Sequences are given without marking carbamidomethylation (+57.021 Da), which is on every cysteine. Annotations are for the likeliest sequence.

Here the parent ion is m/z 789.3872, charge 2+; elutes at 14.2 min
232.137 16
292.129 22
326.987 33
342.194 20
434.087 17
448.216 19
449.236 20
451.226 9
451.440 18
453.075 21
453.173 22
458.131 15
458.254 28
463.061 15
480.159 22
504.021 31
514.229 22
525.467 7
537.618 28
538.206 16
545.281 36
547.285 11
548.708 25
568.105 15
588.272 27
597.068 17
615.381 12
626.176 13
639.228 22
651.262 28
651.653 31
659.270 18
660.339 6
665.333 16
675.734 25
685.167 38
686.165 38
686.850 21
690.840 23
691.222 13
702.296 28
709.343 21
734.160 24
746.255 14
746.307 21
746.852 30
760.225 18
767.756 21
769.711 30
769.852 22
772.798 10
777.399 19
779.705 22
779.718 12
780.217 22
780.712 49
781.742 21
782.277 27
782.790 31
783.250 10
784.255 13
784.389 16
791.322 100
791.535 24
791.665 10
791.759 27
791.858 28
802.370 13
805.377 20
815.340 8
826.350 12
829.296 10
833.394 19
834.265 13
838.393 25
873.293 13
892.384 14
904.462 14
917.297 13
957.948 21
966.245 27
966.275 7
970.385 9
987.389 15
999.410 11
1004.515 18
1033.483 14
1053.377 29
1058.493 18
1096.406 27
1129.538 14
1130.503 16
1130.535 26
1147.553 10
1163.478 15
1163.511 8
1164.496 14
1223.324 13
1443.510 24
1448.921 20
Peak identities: y(4) (545.28), y(6) (802.37), b(8) (904.46), y(8) (1058.49), y(9) (1129.54)
Suggested sequence: PTHLAQQQEPWSR (prob. 60%)

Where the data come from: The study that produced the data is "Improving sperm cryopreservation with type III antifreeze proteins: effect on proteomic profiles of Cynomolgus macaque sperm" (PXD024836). Recorded for this sample: organism: Macaca fascicularis; material: sperm. Digestion was done with trypsin. Mass spectrometer used: timsTOF Pro.